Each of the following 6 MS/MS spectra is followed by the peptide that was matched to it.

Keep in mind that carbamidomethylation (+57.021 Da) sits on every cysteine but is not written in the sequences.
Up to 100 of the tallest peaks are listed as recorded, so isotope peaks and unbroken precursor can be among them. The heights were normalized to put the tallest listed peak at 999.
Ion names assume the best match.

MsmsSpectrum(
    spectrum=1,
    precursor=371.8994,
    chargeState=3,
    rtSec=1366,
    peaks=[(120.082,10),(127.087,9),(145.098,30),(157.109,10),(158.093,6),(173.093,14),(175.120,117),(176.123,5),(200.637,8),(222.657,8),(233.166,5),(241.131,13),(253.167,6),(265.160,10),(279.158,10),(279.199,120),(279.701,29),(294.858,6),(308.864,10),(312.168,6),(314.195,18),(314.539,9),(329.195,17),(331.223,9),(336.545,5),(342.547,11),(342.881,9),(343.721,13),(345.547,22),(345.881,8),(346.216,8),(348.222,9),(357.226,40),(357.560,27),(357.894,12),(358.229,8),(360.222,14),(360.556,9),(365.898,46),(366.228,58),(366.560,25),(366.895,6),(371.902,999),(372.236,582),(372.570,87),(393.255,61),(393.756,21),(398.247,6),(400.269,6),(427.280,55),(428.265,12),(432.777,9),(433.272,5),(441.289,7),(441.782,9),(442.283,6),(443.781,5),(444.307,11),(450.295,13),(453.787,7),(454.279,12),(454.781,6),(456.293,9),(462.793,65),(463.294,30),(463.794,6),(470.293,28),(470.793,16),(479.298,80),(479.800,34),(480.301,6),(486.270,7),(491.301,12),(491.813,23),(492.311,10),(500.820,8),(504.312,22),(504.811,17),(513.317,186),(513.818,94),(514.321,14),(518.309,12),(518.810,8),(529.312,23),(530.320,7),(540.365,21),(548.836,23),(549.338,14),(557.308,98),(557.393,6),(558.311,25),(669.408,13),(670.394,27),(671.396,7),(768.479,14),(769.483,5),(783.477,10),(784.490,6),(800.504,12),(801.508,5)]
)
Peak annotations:
- y1, 175.120
- y2, 331.223
- y3, 444.307
- y3²⁺, 222.657
- y4, 557.393
- y4²⁺, 279.199
- y5²⁺, 343.721
- y6²⁺, 393.255
- y7³⁺, 314.539
- y8³⁺, 348.222
- b2, 173.093
- b3, 329.195
- b4, 428.265
- b5, 557.308
- b5²⁺, 279.158
- b6, 670.394
- b7, 783.477
- b8²⁺, 470.293
- y1-H2O, 157.109
- y1-NH3, 158.093
- y2-NH3, 314.195
- y3-NH3, 427.280
- y4-NH3, 540.365
- y5-NH3, 669.408
- y6-NH3, 768.479
- y7-NH3²⁺, 462.793
- y8-NH3²⁺, 513.317
- b3-NH3, 312.168
- a2, 145.098
- a4, 400.269
- a5, 529.312
- p-H2O³⁺, 365.898
- p-NH3³⁺, 366.228
- p³⁺, 371.902
- internal-TRV, 357.226
- internal-TRVE, 486.270
- y1+i, 176.123
- y4²⁺+i, 279.701
- internal-TRV+i, 358.229
- p-NH3³⁺+i, 366.560
- p-NH3³⁺+2i, 366.895
- p³⁺+i, 372.236
- p³⁺+2i, 372.570
- y6²⁺+i, 393.756
- y7-NH3²⁺+i, 463.294
- y7-NH3²⁺+2i, 463.794
- b8²⁺+i, 470.793
- y8-NH3²⁺+i, 513.818
- y8-NH3²⁺+2i, 514.321
- a5+i, 530.320
- b5+i, 558.311
- b6+i, 671.396
- y6-NH3+i, 769.483
Putative peptide: ATRVEILRR
Match confidence: near certain
Intensity explained: 84%
Backbone bonds with an ion: 8 of 8

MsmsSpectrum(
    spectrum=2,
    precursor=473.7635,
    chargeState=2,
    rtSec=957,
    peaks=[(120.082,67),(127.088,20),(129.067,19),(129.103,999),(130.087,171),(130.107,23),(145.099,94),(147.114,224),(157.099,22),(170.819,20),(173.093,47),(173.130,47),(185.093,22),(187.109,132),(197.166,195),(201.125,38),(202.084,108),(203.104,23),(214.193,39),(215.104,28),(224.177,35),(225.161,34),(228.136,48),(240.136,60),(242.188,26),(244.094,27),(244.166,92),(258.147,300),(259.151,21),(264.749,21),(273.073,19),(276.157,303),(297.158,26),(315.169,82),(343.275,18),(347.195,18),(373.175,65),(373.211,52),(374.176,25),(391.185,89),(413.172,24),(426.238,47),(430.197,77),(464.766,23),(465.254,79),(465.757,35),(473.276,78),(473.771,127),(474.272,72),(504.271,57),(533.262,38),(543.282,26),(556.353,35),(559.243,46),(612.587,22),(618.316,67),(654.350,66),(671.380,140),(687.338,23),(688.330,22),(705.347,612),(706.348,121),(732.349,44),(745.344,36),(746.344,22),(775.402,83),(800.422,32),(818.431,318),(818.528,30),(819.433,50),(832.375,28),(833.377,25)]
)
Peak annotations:
- y1, 147.114
- y2, 276.157
- y3, 391.185
- y4, 504.271
- y5, 618.316
- y6, 705.347
- y7, 818.431
- b2, 242.188
- b5, 556.353
- b6, 671.380
- b7, 800.422
- y1-H2O, 129.103
- y1-NH3, 130.087
- y2-H2O, 258.147
- y3-H2O, 373.175
- y6-H2O, 687.338
- b2-H2O, 224.177
- b2-NH3, 225.161
- b4-NH3, 426.238
- b6-NH3, 654.350
- a2, 214.193
- p-H2O²⁺, 464.766
- p-NH3²⁺, 465.254
- p²⁺, 473.771
- internal-IS-CO, 173.130
- internal-IS, 201.125
- internal-SN, 202.084
- internal-NL, 228.136
- internal-ISN-H2O, 297.158
- internal-ISN, 315.169
- internal-SNLD, 430.197
- y1-H2O+i, 130.107
- y2-H2O+i, 259.151
- y3-H2O+i, 374.176
- p-NH3²⁺+i, 465.757
- p²⁺+i, 474.272
- y6+i, 706.348
- y7+i, 819.433
Putative peptide: KISNLDEK
Match confidence: near certain
Intensity explained: 76%
Backbone bonds with an ion: 7 of 7

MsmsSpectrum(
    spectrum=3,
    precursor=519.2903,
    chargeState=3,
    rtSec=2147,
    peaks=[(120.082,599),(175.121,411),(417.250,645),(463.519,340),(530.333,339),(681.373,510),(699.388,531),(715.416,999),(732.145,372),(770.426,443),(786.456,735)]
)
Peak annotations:
- y1, 175.121
- y3, 417.250
- y4, 530.333
- y6, 715.416
- y7, 786.456
- b6, 699.388
- b7, 770.426
- b6-H2O, 681.373
Putative peptide: LRAEQTAANALLER
Match confidence: very likely
Intensity explained: 78%
Backbone bonds with an ion: 6 of 13

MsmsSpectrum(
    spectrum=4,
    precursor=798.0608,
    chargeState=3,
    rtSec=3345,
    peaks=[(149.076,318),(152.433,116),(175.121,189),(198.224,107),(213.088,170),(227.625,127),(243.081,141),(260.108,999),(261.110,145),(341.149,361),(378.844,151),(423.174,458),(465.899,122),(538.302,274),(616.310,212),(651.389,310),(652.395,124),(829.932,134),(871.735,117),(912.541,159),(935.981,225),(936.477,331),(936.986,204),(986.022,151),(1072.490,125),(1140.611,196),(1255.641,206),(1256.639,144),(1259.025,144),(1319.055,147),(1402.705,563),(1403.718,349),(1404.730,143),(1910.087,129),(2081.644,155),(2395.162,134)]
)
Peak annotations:
- y1, 175.121
- y4, 538.302
- y5, 651.389
- y9, 1140.611
- y10, 1255.641
- y11, 1402.705
- y13²⁺, 829.932
- y15²⁺, 935.981
- b2, 260.108
- b3, 423.174
- b2-NH3, 243.081
- internal-PD, 213.088
- internal-PDQ, 341.149
- internal-PDQKF, 616.310
- b2+i, 261.110
- y5+i, 652.395
- y15²⁺+i, 936.477
- y15²⁺+2i, 936.986
- y10+i, 1256.639
- y11+i, 1403.718
- y11+2i, 1404.730
Putative peptide: MQYVPDQKFDNDFILTVYR
Match confidence: near certain
Intensity explained: 73%
Backbone bonds with an ion: 10 of 18

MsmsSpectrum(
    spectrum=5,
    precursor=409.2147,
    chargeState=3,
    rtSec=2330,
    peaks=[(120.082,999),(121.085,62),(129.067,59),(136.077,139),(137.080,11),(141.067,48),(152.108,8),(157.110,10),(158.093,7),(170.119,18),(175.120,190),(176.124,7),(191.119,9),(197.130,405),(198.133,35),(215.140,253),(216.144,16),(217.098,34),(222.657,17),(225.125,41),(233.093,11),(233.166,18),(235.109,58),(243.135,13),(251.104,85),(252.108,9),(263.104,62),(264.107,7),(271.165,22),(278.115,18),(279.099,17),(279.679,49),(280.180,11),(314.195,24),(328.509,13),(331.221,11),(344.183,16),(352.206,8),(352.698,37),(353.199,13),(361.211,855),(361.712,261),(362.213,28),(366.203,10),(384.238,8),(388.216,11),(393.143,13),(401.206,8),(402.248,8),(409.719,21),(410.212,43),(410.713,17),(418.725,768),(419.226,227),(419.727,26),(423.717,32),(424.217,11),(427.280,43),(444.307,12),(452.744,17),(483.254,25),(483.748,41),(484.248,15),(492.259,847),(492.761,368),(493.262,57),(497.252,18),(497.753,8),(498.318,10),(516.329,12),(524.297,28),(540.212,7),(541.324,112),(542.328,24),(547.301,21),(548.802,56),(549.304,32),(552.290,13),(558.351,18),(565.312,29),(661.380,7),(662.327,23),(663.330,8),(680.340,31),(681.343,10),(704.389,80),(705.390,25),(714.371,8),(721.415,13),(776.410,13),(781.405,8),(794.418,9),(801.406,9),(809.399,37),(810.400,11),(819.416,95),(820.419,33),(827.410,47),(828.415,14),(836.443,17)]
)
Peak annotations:
- y1, 175.120
- y2, 331.221
- y3, 444.307
- y3²⁺, 222.657
- y4, 558.351
- y4²⁺, 279.679
- y5, 721.415
- y5²⁺, 361.211
- y6, 836.443
- y6²⁺, 418.725
- y7²⁺, 492.259
- y7³⁺, 328.509
- y8²⁺, 548.802
- y8³⁺, 366.203
- b2, 243.135
- y1-H2O, 157.110
- y1-NH3, 158.093
- y2-NH3, 314.195
- y3-NH3, 427.280
- y4-NH3, 541.324
- y4-NH3²⁺, 271.165
- y5-NH3, 704.389
- y5-NH3²⁺, 352.698
- y6-NH3, 819.416
- y7-H2O²⁺, 483.254
- y7-NH3²⁺, 483.748
- b2-H2O, 225.125
- a2, 215.140
- internal-FD-CO, 235.109
- internal-DY-CO, 251.104
- internal-FD, 263.104
- internal-YN, 278.115
- internal-DY, 279.099
- internal-NLR, 384.238
- internal-DYN, 393.143
- internal-FDYN, 540.212
- internal-YNLR, 547.301
- F immonium, 120.082
- Y immonium, 136.077
- F immonium+i, 121.085
- Y immonium+i, 137.080
- y1+i, 176.124
- a2+i, 216.144
- internal-DY-CO+i, 252.108
- internal-FD+i, 264.107
- y4²⁺+i, 280.180
- y5-NH3²⁺+i, 353.199
- y5²⁺+i, 361.712
- y5²⁺+2i, 362.213
- y6²⁺+i, 419.226
- y6²⁺+2i, 419.727
- y7-NH3²⁺+i, 484.248
- y7²⁺+i, 492.761
- y7²⁺+2i, 493.262
- y4-NH3+i, 542.328
- y8²⁺+i, 549.304
- y5-NH3+i, 705.390
- y6-NH3+i, 820.419
Putative peptide: ELFDYNLRR
Match confidence: near certain
Intensity explained: 84%
Backbone bonds with an ion: 8 of 8

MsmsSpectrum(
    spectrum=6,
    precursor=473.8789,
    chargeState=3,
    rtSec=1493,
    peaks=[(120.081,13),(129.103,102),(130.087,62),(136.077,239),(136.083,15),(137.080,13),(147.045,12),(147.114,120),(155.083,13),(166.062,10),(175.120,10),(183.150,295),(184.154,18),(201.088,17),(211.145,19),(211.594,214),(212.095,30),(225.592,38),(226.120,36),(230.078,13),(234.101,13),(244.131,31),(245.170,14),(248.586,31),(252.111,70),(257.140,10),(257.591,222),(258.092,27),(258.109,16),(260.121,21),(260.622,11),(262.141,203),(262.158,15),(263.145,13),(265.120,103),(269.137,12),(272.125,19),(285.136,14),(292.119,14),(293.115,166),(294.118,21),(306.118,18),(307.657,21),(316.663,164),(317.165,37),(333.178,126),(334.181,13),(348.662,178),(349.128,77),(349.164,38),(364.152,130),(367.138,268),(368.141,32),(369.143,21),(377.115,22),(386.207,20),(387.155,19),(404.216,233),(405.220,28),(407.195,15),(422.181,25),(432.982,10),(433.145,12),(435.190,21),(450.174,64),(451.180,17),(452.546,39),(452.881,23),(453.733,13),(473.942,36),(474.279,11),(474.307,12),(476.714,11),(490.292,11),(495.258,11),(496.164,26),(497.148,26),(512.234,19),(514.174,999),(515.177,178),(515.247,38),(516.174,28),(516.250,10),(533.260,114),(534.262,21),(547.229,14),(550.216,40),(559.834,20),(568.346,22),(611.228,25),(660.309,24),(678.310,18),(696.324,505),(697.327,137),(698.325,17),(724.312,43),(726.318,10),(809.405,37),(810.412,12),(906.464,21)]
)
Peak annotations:
- y1, 147.114
- y2, 262.141
- y3, 333.178
- y4, 404.216
- y5, 533.260
- y6, 696.324
- y6²⁺, 348.662
- y7, 809.405
- y8, 906.464
- y8²⁺, 453.733
- b2, 252.111
- b3, 367.138
- b4, 514.174
- b4²⁺, 257.591
- b5, 611.228
- b5²⁺, 306.118
- b6, 724.312
- y1-H2O, 129.103
- y1-NH3, 130.087
- y2-H2O, 244.131
- y4-H2O, 386.207
- y5-H2O, 515.247
- y6-H2O, 678.310
- b2-H2O, 234.101
- b3-H2O, 349.128
- b4-CH4SO, 450.174
- b4-H2O, 496.164
- b4-NH3, 497.148
- b4-H2O²⁺, 248.586
- b5-CH4SO, 547.229
- b6-CH4SO, 660.309
- b7-H2O²⁺, 435.190
- p-CH4SO³⁺, 452.546
- internal-PI-CO, 183.150
- internal-EA, 201.088
- internal-PI, 211.145
- internal-ND, 230.078
- internal-AAD, 258.109
- internal-YE-CO, 265.120
- internal-EAA, 272.125
- internal-YE, 293.115
- internal-YEA, 364.152
- internal-NDM(+15.99), 377.115
- internal-EAAD, 387.155
- Y immonium, 136.077
- Y immonium+i, 137.080
- internal-PI-CO+i, 184.154
- b4²⁺+i, 258.092
- y2+i, 263.145
- internal-YE+i, 294.118
- y3+i, 334.181
- y6²⁺+i, 349.164
- b3+i, 368.141
- y4+i, 405.220
- b4-CH4SO+i, 451.180
- p-CH4SO³⁺+i, 452.881
- b4+i, 515.177
- y5-H2O+i, 516.250
- y5+i, 534.262
- y6+i, 697.327
- y6+2i, 698.325
- y7+i, 810.412
Putative peptide: HNDM(+15.99)PIYEAADK
Match confidence: near certain
Intensity explained: 84%
Backbone bonds with an ion: 10 of 11

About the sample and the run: Digestion was done with trypsin. Mass spectrometer Orbitrap Exploris 480, fragmentation HCD.